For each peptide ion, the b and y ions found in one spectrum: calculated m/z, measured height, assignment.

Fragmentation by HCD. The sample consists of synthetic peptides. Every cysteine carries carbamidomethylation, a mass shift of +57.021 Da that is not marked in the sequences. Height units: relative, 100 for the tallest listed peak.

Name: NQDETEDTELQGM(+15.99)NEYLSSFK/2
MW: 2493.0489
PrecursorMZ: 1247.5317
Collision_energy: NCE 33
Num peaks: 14
147.113 23 y1
243.109 68 b2
294.181 29 y2
358.136 51 b3
381.213 53 y3
468.245 100 y4
487.178 31 b4
581.329 57 y5
744.393 36 y6
987.478 17 y8
1191.535 62 y10
1319.594 18 y11
1432.678 21 y12
1561.720 14 y13

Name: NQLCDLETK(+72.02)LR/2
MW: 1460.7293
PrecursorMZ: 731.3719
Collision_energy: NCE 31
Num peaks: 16
175.119 36 y1
243.109 100 b2
288.203 20 y2
356.193 27 b3
488.319 6 y3
553.779 1 y8(2+)
587.774 1 b9(2+)
589.367 24 y4
674.350 1 y10(2+)
718.409 27 y5
744.334 2 b6
831.493 22 y6
946.520 39 y7
974.425 1 b8
1174.541 2 b9
1287.625 3 b10

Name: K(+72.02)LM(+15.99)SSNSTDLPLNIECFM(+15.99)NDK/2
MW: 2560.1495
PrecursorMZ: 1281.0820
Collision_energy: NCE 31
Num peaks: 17
147.113 48 y1
262.140 24 y2
314.207 100 b2
376.183 28 y3
461.243 85 b3
523.218 36 y4
548.275 17 b4
583.274 3 b10(2+)
635.307 31 b5
670.286 17 y5
749.350 5 b6
801.906 4 b14(2+)
836.382 10 b7
1050.964 14 y18(2+)
1052.456 14 b9
1165.541 7 b10
1208.029 16 b20(2+)

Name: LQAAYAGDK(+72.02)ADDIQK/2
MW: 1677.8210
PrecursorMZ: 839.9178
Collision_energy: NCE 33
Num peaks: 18
147.113 10 y1
242.150 100 b2
275.171 12 y2
313.187 72 b3
384.224 14 b4
388.255 13 y3
503.282 22 y4
547.287 4 b5
618.309 18 y5
689.346 21 y6
889.463 23 y7
1004.490 8 y8
1061.511 57 y9
1061.526 57 b10
1132.548 50 y10
1295.611 36 y11
1366.649 18 y12
1437.686 30 y13

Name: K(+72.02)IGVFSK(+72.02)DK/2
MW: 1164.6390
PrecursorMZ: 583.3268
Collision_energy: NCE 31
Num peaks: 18
147.113 20 y1
262.140 16 y2
275.148 1 y4(2+)
314.207 15 b2
371.229 14 b3
452.761 1 b7(2+)
462.256 14 y3
470.297 6 b4
483.269 1 y8(2+)
549.288 18 y4
617.366 2 b5
696.356 39 y5
704.398 1 b6
795.425 7 y6
852.446 100 y7
904.514 1 b7
965.530 19 y8
1019.541 3 b8

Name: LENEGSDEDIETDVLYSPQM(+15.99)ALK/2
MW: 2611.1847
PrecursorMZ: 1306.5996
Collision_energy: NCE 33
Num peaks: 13
243.134 24 b2
331.234 11 y3
357.177 11 b3
478.269 14 y4
486.219 10 b4
703.381 100 y6
790.413 92 y7
953.476 55 y8
989.369 21 b9
1066.560 39 y9
1280.656 16 y11
1381.703 17 y12
1510.746 21 y13